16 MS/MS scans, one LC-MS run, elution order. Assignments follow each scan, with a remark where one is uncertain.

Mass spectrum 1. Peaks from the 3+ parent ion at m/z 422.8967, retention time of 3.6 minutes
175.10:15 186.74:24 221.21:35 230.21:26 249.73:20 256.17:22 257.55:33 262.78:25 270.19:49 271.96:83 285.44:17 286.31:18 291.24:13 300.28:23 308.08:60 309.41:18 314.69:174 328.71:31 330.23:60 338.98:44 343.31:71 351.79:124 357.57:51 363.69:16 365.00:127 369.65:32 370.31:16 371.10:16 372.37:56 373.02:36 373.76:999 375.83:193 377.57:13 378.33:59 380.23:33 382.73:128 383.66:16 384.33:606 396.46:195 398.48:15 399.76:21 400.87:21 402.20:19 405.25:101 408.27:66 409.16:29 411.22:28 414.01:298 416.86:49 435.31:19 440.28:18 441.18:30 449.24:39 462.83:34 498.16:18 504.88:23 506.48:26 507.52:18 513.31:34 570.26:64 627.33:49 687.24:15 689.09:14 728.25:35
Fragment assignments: 441.18 [y3]; 462.83 [y9++]; 570.26 [b4]; 627.33 [b5]; 314.69 [b5++]; 271.96 [y5-H3PO4++]; 300.28 [y6-H3PO4++]
Best hit: (tmt)-IGAVGQAVS(ph)R (possible)
Neutral mass: 1265.668 Da

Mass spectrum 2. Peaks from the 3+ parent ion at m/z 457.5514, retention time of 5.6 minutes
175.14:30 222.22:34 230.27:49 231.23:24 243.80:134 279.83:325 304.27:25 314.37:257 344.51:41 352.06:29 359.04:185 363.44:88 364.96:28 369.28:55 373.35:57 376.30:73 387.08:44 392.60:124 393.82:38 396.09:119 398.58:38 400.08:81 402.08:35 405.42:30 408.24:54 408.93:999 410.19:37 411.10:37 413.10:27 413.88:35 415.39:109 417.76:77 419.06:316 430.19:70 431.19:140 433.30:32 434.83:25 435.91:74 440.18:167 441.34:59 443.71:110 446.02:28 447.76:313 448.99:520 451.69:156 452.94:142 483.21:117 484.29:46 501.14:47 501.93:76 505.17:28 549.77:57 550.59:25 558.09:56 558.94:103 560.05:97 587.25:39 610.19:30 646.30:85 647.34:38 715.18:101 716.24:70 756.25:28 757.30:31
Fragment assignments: 175.14 [y1]; 369.28 [y3]; 483.21 [y5]; 646.30 [y6]; 279.83 [b3++]; 363.44 [b4++]; 314.37 [b4-H3PO4++]; 396.09 [b5-H3PO4++]; 549.77 [b9-H3PO4++]; 451.69 [precursor-H2O+++]; 484.29 [y5 iso1]; 647.34 [y6 iso1]
Best hit: (tmt)-GRDS(ph)YGGPPR (possible)
Neutral mass: 1369.632 Da

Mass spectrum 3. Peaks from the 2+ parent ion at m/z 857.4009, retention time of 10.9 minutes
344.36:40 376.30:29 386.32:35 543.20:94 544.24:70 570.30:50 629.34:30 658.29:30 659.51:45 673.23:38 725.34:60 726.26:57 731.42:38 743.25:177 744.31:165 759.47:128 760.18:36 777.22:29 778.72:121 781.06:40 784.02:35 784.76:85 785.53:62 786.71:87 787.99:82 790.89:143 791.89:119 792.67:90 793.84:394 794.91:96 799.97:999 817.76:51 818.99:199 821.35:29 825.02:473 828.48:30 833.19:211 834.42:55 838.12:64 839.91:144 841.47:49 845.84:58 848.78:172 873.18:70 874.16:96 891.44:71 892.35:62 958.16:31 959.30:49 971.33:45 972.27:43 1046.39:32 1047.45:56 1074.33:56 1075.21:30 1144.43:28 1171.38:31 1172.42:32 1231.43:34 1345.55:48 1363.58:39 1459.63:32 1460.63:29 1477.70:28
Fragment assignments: 543.20 [y5]; 743.25 [y7]; 386.32 [b1]; 971.33 [b6]; 1171.38 [b8]; 725.34 [y7-H2O]; 841.47 [y8-NH3]; 1144.43 [y11-NH3]; 629.34 [b4-H3PO4]; 828.48 [a5]
Best hit: (tmt)-RS(ph)SSEDAESLAPR (possible) / (tmt)-RSS(ph)SEDAESLAPR (unlikely) / (tmt)-RSSS(ph)EDAESLAPR (unlikely)
Neutral mass: 1712.787 Da

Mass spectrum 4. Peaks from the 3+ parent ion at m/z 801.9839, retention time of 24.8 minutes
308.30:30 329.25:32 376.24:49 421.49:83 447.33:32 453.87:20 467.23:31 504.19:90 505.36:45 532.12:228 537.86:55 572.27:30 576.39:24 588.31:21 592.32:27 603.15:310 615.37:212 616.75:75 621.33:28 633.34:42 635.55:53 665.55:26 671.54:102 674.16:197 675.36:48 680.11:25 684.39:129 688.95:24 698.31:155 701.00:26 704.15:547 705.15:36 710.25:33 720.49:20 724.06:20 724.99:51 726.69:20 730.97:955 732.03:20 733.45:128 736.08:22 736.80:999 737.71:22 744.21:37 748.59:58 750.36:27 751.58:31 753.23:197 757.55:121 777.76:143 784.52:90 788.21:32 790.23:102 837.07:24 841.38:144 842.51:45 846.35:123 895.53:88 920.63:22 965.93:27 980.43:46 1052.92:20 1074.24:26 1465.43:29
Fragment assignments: no ion series assigned
Best hit: unknown
Neutral mass: 2402.930 Da

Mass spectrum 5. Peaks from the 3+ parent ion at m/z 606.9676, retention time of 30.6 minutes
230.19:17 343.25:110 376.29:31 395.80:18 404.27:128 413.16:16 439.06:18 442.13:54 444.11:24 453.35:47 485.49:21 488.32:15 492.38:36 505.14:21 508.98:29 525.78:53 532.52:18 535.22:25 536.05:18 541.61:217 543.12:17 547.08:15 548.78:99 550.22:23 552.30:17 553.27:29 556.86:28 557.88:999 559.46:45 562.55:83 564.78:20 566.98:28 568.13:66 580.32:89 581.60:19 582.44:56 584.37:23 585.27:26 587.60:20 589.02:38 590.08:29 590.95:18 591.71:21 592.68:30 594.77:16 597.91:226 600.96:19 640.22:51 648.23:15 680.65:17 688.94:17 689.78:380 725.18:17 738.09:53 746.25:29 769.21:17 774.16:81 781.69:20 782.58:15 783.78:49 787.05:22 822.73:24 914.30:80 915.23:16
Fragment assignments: 343.25 [y3]; 453.35 [y8++]; 568.13 [y10++]; 442.13 [b2]; 914.30 [b6]; 404.27 [y8-H3PO4++]; 553.27 [b3-H2O]; 774.16 [b13-H3PO4++]; 689.78 [y12++ or b11-H3PO4++]; 915.23 [b6 iso1]
Best hit: (tmt)-PDELTEPGRAT(ph)PAR (likely)
Neutral mass: 1817.881 Da

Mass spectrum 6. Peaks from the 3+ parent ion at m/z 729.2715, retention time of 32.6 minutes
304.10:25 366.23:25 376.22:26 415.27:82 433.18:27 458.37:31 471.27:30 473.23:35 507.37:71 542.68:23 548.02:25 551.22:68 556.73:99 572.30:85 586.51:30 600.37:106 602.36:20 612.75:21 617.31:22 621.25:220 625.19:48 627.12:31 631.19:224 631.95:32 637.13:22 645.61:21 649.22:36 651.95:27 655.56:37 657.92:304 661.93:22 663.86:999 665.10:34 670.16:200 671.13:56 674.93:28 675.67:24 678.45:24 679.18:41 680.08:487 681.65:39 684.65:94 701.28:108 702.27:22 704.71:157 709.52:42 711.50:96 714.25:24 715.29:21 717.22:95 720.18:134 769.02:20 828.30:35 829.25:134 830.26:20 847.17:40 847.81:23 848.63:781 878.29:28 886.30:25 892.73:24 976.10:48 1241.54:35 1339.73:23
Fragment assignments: no ion series assigned
Best hit: unassigned
Neutral mass: 2184.793 Da

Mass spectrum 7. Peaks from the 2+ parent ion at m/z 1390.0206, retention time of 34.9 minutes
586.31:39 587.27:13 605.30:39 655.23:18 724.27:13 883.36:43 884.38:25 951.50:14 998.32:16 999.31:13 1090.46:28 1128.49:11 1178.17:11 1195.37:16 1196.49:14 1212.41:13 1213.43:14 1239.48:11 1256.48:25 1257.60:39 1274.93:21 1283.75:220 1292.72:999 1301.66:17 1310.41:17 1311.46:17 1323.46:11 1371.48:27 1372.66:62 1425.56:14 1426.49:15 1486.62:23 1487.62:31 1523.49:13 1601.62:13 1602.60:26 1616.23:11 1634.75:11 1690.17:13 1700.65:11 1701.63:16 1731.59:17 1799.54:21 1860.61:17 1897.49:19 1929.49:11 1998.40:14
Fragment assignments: 605.30 [y3]; 883.36 [y5]; 1256.48 [y8]; 1371.48 [y9]; 1486.62 [y10]; 586.31 [b3]; 1523.49 [b10]; 655.23 [b4-H3PO4]; 951.50 [b6-H3PO4]; 1195.37 [b8-H3PO4]; 1310.41 [b9-H3PO4]; 1425.56 [b10-H3PO4]; 884.38 [y5 iso1]; 1196.49 [b8-H3PO4 iso1]; 1311.46 [b9-H3PO4 iso1]; 1426.49 [b10-H3PO4 iso1]
Best hit: (tmt)-QIDS(ph)S(ph)EEDDDEEDYDNDK(tmt) (probable)
Error: -3.4 ppm | Neutral mass: 2778.027 Da

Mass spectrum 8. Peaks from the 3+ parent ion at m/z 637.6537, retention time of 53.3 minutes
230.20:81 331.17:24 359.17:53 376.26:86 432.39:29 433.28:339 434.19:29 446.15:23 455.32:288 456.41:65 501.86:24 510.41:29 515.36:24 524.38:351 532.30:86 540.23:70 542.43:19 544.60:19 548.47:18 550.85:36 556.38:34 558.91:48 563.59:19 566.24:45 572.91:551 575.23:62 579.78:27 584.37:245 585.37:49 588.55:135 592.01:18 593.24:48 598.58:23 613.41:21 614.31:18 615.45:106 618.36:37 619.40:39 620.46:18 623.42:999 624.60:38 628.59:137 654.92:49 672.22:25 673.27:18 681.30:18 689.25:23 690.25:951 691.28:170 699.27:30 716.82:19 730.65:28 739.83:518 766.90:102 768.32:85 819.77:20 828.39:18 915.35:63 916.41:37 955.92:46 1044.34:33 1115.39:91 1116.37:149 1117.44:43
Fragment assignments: 376.26 [y1]; 433.28 [y2]; 532.30 [y3]; 654.92 [b10++]; 690.25 [b11++]; 739.83 [b12++]; 515.36 [y3-NH3]; 588.55 [b9-H2O++]; 768.32 [b13++ or y12-H2O++]; 434.19 [y2 iso1]
Best hit: (tmt)-AGLAS(ph)PEEEDAVGK(tmt) (probable)
Error: -2.5 ppm | Neutral mass: 1909.939 Da

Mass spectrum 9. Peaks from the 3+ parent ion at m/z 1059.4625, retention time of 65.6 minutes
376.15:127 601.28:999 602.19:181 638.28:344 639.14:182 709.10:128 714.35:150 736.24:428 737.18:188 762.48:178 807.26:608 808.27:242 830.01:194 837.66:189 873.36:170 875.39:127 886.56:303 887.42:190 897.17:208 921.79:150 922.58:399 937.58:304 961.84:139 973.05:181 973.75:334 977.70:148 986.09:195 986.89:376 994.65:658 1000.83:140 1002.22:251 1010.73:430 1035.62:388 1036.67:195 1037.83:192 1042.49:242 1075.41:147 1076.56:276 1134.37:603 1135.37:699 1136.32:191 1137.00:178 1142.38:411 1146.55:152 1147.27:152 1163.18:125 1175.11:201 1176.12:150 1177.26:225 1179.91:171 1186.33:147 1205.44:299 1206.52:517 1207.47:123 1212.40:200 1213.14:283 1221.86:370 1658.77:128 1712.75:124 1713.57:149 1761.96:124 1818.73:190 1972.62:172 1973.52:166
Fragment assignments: 376.15 [y1]; 977.70 [y4]; 1002.22 [y13++]; 762.48 [y15+++]; 1035.62 [b16++]; 1972.62 [b16-H3PO4]; 986.89 [b16-H3PO4++]; 1076.56 [b8-H3PO4 or y14-H2O++]; 1973.52 [b16-H3PO4 iso1]
Best hit: (tmt)-DSSDEEDS(ph)QSQAAS(ph)FPEDK(tmt)EK(tmt) (unlikely) / (tmt)-DS(ph)SDEEDSQSQAAS(ph)FPEDK(tmt)EK(tmt) (unlikely) / (tmt)-DSS(ph)DEEDSQSQAAS(ph)FPEDK(tmt)EK(tmt) (unlikely) / (tmt)-DSSDEEDS(ph)QS(ph)QAASFPEDK(tmt)EK(tmt) (unlikely)
Neutral mass: 3175.366 Da

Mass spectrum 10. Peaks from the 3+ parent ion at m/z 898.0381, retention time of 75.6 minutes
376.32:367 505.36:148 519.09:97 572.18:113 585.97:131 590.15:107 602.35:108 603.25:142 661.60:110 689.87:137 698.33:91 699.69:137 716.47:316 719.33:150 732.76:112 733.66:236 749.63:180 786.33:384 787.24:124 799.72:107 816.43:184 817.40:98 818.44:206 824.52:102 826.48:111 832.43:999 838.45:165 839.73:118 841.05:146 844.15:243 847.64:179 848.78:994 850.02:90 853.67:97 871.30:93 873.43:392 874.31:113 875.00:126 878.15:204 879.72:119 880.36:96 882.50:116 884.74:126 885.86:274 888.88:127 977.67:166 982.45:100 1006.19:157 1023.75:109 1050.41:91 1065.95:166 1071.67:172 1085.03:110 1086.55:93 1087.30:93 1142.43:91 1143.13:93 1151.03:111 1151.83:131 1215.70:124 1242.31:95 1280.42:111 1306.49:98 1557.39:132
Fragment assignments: no ion series assigned
Best hit: none found
Neutral mass: 2691.092 Da

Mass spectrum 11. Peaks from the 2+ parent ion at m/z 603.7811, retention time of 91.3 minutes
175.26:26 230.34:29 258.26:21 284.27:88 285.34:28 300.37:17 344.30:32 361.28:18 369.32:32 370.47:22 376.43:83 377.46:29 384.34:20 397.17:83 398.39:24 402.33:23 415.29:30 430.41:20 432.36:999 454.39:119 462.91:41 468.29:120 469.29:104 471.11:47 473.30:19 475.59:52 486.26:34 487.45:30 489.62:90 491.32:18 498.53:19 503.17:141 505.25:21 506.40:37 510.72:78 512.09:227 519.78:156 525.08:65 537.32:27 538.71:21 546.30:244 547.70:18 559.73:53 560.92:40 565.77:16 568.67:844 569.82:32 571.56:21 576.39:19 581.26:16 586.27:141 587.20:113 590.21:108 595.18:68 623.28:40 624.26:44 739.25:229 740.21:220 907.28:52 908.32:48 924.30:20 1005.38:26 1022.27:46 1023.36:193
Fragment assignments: no ion series assigned
Best hit: unassigned
Neutral mass: 1205.548 Da

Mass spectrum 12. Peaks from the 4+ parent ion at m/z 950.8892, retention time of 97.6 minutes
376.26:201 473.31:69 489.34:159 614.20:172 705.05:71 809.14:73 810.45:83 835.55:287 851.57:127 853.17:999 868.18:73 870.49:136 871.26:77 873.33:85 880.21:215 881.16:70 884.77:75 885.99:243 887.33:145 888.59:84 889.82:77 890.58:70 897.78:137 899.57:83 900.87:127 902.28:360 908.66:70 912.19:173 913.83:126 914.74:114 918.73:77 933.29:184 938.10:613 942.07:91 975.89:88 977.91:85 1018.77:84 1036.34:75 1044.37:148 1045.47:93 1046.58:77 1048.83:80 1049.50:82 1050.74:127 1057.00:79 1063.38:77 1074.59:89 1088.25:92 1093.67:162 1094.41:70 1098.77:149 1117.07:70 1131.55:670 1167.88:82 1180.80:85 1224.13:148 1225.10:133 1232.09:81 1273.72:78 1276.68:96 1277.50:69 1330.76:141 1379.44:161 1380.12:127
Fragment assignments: no ion series assigned
Best hit: no confident match
Neutral mass: 3799.528 Da

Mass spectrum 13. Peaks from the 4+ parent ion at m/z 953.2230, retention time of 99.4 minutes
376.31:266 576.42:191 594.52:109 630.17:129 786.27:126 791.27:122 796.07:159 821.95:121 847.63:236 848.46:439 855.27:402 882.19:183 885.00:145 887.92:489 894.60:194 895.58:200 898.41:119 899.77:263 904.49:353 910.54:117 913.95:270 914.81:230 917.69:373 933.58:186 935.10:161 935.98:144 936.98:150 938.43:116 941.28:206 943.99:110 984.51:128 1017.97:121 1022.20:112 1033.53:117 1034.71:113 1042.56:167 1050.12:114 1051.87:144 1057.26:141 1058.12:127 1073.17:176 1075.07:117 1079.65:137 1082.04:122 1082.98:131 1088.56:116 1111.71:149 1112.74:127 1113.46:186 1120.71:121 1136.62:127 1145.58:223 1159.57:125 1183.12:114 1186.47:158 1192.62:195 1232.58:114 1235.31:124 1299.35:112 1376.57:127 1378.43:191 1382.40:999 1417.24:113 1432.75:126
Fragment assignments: no ion series assigned
Best hit: unassigned
Neutral mass: 3808.863 Da

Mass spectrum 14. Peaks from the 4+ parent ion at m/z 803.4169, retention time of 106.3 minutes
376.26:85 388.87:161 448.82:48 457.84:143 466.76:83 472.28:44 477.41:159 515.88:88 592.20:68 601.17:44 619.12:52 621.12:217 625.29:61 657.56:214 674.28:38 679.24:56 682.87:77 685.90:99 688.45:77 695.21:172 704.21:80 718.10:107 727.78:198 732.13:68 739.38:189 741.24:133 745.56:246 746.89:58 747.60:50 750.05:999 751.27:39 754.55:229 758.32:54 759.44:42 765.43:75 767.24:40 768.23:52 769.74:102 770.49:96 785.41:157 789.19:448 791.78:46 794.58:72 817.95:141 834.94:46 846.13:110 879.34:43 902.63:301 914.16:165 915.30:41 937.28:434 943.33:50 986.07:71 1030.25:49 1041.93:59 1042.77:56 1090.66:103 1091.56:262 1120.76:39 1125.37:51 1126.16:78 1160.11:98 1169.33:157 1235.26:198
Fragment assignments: 376.26 [y1]; 477.41 [y2]; 592.20 [y3]; 679.24 [y4]; 388.87 [y5++]; 943.33 [y6]; 515.88 [y7++]; 621.12 [y9++]; 704.21 [y10++]; 914.16 [y23+++]; 472.28 [b2]; 682.87 [b10++]; 739.38 [b11++]; 846.13 [b14++]; 902.63 [b15++]; 1091.56 [b18++]; 466.76 [y7-H3PO4++]; 937.28 [b16-H3PO4++]; 1169.33 [b20-H3PO4++]; 789.19 [b12++ or y12++]; 817.95 [y13++ or b13++]
Best hit: (tmt)-ELLVSQHTVQLVGGLS(ph)PLSS(ph)PSDTK(tmt) (probable) / (tmt)-ELLVSQHTVQLVGGLS(ph)PLS(ph)SPSDTK(tmt) (unlikely)
Error: -0.2 ppm | Neutral mass: 3209.638 Da

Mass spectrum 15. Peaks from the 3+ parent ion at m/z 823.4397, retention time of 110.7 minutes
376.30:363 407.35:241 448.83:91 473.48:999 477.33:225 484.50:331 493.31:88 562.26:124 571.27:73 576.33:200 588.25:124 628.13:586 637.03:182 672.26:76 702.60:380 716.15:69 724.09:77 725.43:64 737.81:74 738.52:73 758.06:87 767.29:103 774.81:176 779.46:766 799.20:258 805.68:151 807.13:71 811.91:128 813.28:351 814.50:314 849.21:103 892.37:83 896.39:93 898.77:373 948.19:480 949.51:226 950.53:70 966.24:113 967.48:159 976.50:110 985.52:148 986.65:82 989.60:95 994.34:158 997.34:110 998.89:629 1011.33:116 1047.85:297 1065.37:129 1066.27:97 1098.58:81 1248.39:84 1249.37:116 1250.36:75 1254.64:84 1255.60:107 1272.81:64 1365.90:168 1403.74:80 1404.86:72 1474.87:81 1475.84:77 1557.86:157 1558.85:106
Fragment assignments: 376.30 [y1]; 473.48 [y2]; 588.25 [y3]; 716.15 [y4]; 813.28 [y5]; 407.35 [y5++]; 994.34 [y6]; 1065.37 [y7]; 898.77 [y14++]; 672.26 [b4]; 985.52 [b7]; 1272.81 [b10]; 637.03 [b10++]; 1403.74 [b11]; 702.60 [b11++]; 1474.87 [b12]; 737.81 [b12++]; 998.89 [b16++]; 896.39 [y6-H3PO4]; 448.83 [y6-H3PO4++]; 1098.58 [y8-H3PO4]; 767.29 [b5-H2O]; 1254.64 [b10-H2O]; 628.13 [b10-H2O++]; 1557.86 [b13-H3PO4]; 779.46 [b13-H3PO4++]; 892.37 [b15-H3PO4++]; 949.51 [b16-H3PO4++]; 989.60 [b16-H2O++]; 967.48 [y7-H3PO4 or b7-H2O]; 986.65 [b7 iso1]; 1066.27 [y7 iso1]; 1404.86 [b11 iso1]; 1475.84 [b12 iso1]; 1558.85 [b13-H3PO4 iso1]
Best hit: (tmt)-ILESITVSSLMAT(ph)PQDPK(tmt) (confident)
Error: -3.2 ppm | Neutral mass: 2467.297 Da

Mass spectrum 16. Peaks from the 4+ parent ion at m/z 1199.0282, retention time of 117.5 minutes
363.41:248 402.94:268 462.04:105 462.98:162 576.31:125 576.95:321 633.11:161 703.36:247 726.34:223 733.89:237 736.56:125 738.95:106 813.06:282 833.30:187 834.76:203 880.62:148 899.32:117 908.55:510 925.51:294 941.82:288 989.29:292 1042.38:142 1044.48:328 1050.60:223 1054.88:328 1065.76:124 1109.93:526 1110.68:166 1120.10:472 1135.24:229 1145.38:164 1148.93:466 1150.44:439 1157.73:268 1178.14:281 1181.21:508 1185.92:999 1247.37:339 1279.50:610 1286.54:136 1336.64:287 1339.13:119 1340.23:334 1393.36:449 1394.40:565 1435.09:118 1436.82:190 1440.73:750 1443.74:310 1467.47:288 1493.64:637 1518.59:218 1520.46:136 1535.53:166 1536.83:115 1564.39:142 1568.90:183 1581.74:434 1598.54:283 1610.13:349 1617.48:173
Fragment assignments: no ion series assigned
Best hit: not identified
Neutral mass: 4792.084 Da

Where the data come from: The sample derives from Homo sapiens. Sample details: strain: HEK293T; material: cells; extract: phosphopeptide enrichment (Fe-NTA); fraction: 2. enzyme=trypsin. Which instrument and fragmentation? Orbitrap Fusion Lumos and CID. Low-resolution MS/MS; allow 0.5 m/z on fragment masses.